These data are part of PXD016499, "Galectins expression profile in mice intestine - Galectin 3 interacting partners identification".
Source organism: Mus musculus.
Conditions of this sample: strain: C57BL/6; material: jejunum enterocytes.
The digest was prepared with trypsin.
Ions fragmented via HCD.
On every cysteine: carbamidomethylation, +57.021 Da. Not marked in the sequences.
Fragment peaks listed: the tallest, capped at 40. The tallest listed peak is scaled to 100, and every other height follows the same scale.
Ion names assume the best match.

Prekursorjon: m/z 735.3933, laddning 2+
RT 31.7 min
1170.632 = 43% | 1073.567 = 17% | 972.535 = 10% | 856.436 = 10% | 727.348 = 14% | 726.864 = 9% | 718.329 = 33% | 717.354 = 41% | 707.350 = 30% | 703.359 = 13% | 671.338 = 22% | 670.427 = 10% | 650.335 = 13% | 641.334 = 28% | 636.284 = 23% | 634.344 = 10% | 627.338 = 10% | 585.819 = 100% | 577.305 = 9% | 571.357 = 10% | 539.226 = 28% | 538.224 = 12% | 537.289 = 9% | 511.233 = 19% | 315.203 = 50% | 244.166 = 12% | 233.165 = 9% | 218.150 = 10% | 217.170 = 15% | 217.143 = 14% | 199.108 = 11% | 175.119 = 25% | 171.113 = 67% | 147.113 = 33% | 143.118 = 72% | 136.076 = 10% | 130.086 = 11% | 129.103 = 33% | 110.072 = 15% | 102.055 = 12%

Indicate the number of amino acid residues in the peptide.
The peptide has 14 residues.

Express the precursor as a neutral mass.
Mass (neutral) 1468.772 Da, computed as (m/z − 1.00728) × 2.

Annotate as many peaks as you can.
147.11 y1, 218.15 y2, 315.20 y3, 571.36 y5, 670.43 y6, 972.54 y9, 537.29 y10 2+, 1170.63 y11, 585.82 y11 2+, 650.34 y12 2+, 171.11 b2, 129.10 y1-H2O, 130.09 y1-NH3, 577.31 y11-NH3 2+, 641.33 y12-H2O 2+, 143.12 a2, 199.11 internal PT, 102.06 immonium E

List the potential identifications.
GIEPTGNMVKQPAK (secure, 99%)

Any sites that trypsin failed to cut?
Count: 1. Location: after K10.

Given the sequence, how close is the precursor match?
Since the calculated m/z is 735.3927, the error works out to +0.8 ppm.